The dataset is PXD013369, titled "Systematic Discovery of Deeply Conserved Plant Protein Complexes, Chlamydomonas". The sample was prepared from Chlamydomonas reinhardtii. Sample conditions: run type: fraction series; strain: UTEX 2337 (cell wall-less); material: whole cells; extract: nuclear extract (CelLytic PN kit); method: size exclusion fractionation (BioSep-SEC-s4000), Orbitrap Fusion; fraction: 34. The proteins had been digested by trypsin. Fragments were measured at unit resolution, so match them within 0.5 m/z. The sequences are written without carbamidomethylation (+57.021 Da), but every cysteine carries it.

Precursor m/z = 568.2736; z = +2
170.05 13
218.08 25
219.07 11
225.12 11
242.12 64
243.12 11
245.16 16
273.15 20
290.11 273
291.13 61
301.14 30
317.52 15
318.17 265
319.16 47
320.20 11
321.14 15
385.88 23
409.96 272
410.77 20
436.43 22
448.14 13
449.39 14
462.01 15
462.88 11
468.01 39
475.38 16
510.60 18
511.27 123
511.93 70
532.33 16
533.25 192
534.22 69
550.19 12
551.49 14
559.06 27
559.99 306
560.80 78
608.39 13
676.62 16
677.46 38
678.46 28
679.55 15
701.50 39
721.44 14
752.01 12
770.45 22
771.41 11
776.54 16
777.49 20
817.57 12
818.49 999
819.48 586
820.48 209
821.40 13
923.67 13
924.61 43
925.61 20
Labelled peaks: [(242.12, "y2-H2O"), (290.11, "a2"), (318.17, "b2"), (409.96, "y7(2+)"), (511.27, "b4-NH3"), (818.49, "y7")]
Candidate: WMPLCMGLK (99%)
Modifications: only the fixed ones | Formula: C51H82N12O11S3 | Bond coverage: 1 of 8 | Protein's organism: Chlamydomonas reinhardtii | Observed mass: 1134.533 Da